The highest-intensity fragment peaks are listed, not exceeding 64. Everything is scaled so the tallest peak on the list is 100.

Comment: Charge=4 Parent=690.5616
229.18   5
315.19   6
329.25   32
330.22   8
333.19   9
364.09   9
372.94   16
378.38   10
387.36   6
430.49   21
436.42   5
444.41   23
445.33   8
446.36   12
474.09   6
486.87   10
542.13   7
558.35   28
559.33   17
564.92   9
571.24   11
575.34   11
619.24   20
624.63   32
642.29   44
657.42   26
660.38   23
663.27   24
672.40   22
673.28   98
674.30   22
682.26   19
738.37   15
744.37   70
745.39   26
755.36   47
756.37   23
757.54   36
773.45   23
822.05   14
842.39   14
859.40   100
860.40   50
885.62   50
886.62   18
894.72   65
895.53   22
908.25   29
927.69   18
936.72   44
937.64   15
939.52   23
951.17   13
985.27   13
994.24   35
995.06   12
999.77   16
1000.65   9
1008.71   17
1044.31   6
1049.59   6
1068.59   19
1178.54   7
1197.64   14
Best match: EDKSEAIDGN[Deamidated]GEIKGENIDADNDGPR
Conf.: 0.95
Theoretical neutral mass: 2758.2166 Da
Backbone bonds with an ion: 13 of 25
Protein's organism: Saccharomyces cerevisiae
Matched peaks: 329.25 [y3], 372.94 [y7²⁺], 387.36 [b7²⁺], 430.49 [y8²⁺], 444.41 [y4], 445.33 [y4+i], 486.87 [y9²⁺], 558.35 [y5], 571.24 [b5-H2O], 624.63 [y18³⁺], 642.29 [b6-H2O], 660.38 [b6], 663.27 [y19³⁺], 673.28 [y6], 674.30 [y6+i], 744.37 [y7], 745.39 [y7+i], 755.36 [b7-H2O], 757.54 [y14²⁺], 773.45 [b7], 822.05 [y15²⁺], 842.39 [y8-NH3], 859.40 [y8], 860.40 [y8+i], 885.62 [b17-H2O²⁺], 894.72 [b17²⁺], 908.25 [y17²⁺], 936.72 [y18²⁺], 951.17 [b18²⁺], 994.24 [y19²⁺], 1008.71 [b19²⁺], 1044.31 [b20²⁺], 1068.59 [y10-H2O], 1197.64 [y11-H2O]

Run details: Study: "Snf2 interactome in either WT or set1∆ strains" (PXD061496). Taxonomy: Saccharomyces cerevisiae. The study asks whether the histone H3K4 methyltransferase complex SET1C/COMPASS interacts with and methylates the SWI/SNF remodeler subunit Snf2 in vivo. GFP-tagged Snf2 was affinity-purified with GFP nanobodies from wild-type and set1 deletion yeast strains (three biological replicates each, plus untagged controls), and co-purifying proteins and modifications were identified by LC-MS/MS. Experimental condition: material: Snf2-GFP affinity purification; extract: GFP nanobody pull-down, in-gel trypsin digest. The digestion used trypsin. The instrument used was Orbitrap Fusion. Fragments were measured at unit resolution, so match them within 0.5 m/z.